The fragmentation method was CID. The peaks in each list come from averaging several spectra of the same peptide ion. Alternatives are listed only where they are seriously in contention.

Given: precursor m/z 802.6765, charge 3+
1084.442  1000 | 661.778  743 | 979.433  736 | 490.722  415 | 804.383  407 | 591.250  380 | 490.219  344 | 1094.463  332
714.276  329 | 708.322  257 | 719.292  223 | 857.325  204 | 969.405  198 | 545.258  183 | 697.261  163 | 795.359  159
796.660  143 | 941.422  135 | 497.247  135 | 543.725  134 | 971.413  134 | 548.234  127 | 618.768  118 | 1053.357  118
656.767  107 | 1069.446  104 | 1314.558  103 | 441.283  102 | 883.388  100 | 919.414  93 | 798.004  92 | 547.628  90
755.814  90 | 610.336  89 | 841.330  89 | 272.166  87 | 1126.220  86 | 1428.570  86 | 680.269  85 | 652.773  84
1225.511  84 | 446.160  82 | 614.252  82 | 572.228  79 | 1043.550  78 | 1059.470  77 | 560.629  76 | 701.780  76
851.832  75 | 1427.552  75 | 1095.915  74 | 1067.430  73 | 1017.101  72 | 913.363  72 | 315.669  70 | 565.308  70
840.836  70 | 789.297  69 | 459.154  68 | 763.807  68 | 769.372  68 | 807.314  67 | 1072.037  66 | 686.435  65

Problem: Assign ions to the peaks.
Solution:
272.166: y(2) +PR
545.258: y(5) +SDA
708.322: y(6) +Y
795.359: y(7) +S
979.433: y(9) +PS
490.219: y(9) 2+
1094.463: y(10) +D
1225.511: y(11) +M
661.778: y(12) 2+ +P
719.292: y(13) 2+ +D
680.269: y(18) 3+
497.247: b(4)
969.405: b(8)
1084.442: b(9) +D
591.250: b(10) 2+ +P
656.767: b(11) 2+ +M
1427.552: b(12) +D
714.276: b(12) 2+
652.773: y(12)-H2O 2+
1067.430: b(9)-NH3
840.836: b(15)-H2O 2+
841.330: b(15)-NH3 2+
941.422: a(8)
796.660: parent-H2O 3+
459.154: internal-DPMD
490.722: y(9) 2+ iso1
1428.570: b(12) iso1

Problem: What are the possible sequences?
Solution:
1. NRPEDDELDPMDPSSYSDAPR (99%)